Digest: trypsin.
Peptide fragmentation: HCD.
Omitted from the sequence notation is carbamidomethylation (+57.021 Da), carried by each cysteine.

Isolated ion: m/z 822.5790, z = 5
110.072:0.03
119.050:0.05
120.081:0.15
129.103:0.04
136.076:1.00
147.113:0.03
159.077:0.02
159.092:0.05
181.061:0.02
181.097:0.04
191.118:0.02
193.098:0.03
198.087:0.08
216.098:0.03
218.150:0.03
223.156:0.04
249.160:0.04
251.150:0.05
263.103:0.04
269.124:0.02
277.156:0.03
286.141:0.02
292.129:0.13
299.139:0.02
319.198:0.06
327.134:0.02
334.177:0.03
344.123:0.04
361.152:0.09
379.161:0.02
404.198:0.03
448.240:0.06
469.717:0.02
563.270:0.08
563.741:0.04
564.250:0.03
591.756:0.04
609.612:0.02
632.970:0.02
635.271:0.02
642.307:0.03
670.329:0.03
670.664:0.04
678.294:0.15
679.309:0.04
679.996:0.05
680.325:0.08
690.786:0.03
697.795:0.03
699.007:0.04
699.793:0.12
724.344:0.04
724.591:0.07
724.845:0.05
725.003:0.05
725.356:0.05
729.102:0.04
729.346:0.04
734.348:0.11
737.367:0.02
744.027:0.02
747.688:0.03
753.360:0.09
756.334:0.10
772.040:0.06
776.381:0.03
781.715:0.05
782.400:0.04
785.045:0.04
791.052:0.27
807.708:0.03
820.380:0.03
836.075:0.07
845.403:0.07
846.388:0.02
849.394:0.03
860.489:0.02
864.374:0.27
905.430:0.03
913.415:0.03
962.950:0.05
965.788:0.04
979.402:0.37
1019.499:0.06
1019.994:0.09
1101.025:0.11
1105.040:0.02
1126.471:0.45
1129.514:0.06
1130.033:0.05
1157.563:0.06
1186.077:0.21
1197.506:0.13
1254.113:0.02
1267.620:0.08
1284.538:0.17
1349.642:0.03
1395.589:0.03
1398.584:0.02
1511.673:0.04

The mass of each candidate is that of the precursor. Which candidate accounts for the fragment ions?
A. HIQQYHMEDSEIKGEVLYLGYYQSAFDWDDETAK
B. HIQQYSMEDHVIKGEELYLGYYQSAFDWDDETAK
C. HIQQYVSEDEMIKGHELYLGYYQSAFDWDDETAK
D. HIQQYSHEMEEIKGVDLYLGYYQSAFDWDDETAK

It's A: HIQQYHMEDSEIKGEVLYLGYYQSAFDWDDETAK.

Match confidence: 99%
Assigned peaks: 110.072: imm(H), 120.081: imm(F), 129.103: y(1)-H2O, 136.076: imm(Y), 147.113: y(1), 159.077: internal SA, 159.092: imm(W), 198.087: internal QS-H2O, 216.098: internal QS, 218.150: y(2), 223.156: a(2), 249.160: internal LY-CO, 251.150: b(2), 263.103: internal FD, 277.156: internal LY, 286.141: internal GEV, 292.129: internal QY, 299.139: internal YY-CO, 319.198: y(3), 327.134: internal YY, 334.177: internal YLG, 361.152: internal YQS-H2O, 379.161: internal YQS, 404.198: b(6)^2+, 448.240: y(4), 469.717: b(7)^2+, 563.270: y(5), 563.741: y(9)^2+, 591.756: b(9)^2+, 635.271: b(10)^2+, 642.307: b(16)^3+, 670.329: b(5), 678.294: y(6), 679.996: b(17)^3+, 680.325: b(17)^3+ iso1, 690.786: b(11)-H2O^2+, 697.795: y(12)-H2O^2+, 699.793: b(11)^2+, 734.348: b(18)^3+, 756.334: b(12)^2+, 772.040: b(19)^3+, 791.052: b(20)^3+, 820.380: b(13)^2+, 845.403: b(21)^3+, 864.374: y(7), 913.415: b(15)^2+, 962.950: b(16)^2+, 979.402: y(8), 1019.499: b(17)^2+, 1019.994: b(17)^2+ iso1, 1101.025: b(18)^2+, 1126.471: y(9), 1157.563: b(19)^2+, 1186.077: b(20)^2+, 1197.506: y(10), 1267.620: b(21)^2+, 1284.538: y(11), 1395.589: y(12)-NH3, 1398.584: b(11), 1511.673: b(12)